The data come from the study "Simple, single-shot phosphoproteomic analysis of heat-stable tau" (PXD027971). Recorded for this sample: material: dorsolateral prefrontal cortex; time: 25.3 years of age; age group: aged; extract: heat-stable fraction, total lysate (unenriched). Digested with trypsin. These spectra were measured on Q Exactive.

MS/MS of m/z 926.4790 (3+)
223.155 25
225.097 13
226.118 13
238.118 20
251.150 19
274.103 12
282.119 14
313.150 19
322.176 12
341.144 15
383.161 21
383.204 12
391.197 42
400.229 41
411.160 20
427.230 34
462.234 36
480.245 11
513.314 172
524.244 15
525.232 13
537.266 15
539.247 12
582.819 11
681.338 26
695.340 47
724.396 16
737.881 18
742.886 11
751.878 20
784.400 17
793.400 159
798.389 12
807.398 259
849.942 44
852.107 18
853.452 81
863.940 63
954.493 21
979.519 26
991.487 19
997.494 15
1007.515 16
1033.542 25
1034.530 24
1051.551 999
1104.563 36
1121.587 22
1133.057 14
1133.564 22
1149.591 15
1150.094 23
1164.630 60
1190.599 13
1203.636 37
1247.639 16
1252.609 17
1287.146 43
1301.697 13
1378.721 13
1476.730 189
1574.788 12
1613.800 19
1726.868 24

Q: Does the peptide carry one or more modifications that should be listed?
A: Yes. Mods: cyclisation to pyroglutamate on the N-terminus.

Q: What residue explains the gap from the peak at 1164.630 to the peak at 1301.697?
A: The gap comes to 137.067. The residue that fits is histidine (H), residue mass 137.059.

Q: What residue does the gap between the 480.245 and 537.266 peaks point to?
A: The peaks are 57.021 apart, matching glycine (G) with residue mass 57.021.

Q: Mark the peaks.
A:
  223.16 internal-HI-CO
  226.12 internal-PQ
  251.15 internal-HI
  274.10 internal-TGD
  313.15 internal-PSAG
  322.18 b3
  341.14 internal-PQD
  383.20 y3-NH3
  391.20 b4-H2O
  400.23 y3
  411.16 internal-TGDH
  427.23 y7²⁺
  462.23 b5-H2O
  480.25 b5
  513.31 y4
  525.23 internal-PSAGPD
  537.27 b6
  539.25 internal-PTPQD
  582.82 y10²⁺
  798.39 b16-H2O²⁺
  807.40 b16²⁺
  853.45 y7
  863.94 b17²⁺
  954.49 y8
  991.49 b10
  1033.54 y9-H2O
  1034.53 y9-NH3
  1051.55 y9
  1104.56 b11
  1133.06 b22²⁺
  1133.56 b22²⁺ 13C
  1149.59 y21²⁺
  1150.09 y21²⁺ 13C
  1164.63 y10
  1203.64 b12
  1301.70 y11
  1476.73 b15
  1574.79 y14
  1613.80 b16
  1726.87 b17

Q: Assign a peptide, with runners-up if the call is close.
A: [-17.0265]-QLPSAGPDKNLVTGDHIPTPQDLPQR (prob. 0.99)